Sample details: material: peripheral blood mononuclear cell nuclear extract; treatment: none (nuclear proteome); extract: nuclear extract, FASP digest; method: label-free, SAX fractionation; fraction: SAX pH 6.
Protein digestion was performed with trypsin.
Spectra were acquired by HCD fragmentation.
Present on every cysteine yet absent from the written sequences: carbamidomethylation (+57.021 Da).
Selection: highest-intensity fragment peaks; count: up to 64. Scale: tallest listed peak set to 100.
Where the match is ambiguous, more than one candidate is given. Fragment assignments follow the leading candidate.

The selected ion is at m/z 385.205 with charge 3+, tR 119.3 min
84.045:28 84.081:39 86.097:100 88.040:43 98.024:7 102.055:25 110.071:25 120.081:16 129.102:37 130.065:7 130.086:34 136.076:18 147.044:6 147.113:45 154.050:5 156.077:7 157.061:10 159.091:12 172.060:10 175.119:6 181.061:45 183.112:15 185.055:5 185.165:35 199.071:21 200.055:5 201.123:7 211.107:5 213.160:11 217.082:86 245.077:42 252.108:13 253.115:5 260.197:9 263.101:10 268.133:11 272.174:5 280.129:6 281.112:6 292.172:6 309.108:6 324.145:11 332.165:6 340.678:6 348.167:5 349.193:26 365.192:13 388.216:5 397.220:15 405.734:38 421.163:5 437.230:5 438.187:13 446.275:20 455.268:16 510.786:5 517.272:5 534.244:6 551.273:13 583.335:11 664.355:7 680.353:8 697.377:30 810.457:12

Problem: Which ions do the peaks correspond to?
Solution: 147.113 -> y1 +K, 260.197 -> y2 +L, 446.275 -> y3 +W, 583.335 -> y4 +H, 292.172 -> y4 2+, 697.377 -> y5 +N, 349.193 -> y5 2+, 810.457 -> y6 +L, 405.734 -> y6 2+, 455.268 -> y7 2+ +V, 245.077 -> b2 +DE, 129.102 -> y1-H2O, 130.086 -> y1-NH3, 680.353 -> y5-NH3, 340.678 -> y5-NH3 2+, 397.220 -> y6-NH3 2+, 510.786 -> y8-H2O 2+, 88.040 -> a1, 217.082 -> a2, 185.165 -> VL-CO internal, 213.160 -> VL internal, 252.108 -> NH internal, 324.145 -> HW internal, 365.192 -> LNH internal, 437.230 -> HWL internal, 438.187 -> NHW internal, 551.273 -> LNHW internal, 84.045 -> imm(E-H2O), 84.081 -> imm(K-NH3), 86.097 -> imm(L/I), 102.055 -> imm(E), 110.071 -> imm(H), 159.091 -> imm(W)

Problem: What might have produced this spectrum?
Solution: DEVLNHWLK 99%

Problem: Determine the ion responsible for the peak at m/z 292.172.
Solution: m/z: 292.172 | Ion: y4 2+ | Description: the last 4 residues (HWLK), charge 2+

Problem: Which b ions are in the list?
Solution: b2.

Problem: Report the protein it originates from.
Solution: Phosphatidylinositol 4,5-bisphosphate 3-kinase catalytic subunit gamma isoform (PIK3CG, P48736), residues 904 to 912.

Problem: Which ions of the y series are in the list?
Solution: y1, y2, y3, y4, y5, y6 and y7.